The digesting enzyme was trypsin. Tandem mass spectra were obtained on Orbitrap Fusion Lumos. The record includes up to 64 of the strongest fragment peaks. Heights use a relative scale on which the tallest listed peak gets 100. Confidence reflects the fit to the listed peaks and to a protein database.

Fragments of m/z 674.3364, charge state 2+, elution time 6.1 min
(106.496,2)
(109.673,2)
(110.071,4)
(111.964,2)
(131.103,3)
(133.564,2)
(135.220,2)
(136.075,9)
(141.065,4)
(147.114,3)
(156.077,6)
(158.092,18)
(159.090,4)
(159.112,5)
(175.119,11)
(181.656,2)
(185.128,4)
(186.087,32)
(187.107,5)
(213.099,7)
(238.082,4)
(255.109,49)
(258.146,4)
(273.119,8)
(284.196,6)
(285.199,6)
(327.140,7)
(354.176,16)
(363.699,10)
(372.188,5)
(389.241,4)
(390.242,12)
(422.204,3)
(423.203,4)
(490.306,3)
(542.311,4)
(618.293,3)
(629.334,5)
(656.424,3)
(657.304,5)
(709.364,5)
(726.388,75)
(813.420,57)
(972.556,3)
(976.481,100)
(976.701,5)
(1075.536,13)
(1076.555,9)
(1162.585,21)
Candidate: NASVYSPSGPVNR (confidence 99%)
Modified residues: none | Chemical formula: C57H90N18O20 | Error: +0.3 ppm | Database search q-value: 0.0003 | Stretches of unproven order: N1-A2, S8-N12
Labelled peaks:
976.481 → y9
726.388 → y7
813.420 → y8
255.109 → b3-H2O
186.087 → b2
1162.585 → y11
158.092 → a2
354.176 → b4-H2O
175.119 → y1
363.699 → y7++
136.075 → imm(Y)
273.119 → b3
709.364 → y7-NH3
159.112 → internal-SV-CO
372.188 → b4
187.107 → internal-SV
629.334 → y6
258.146 → internal-ASV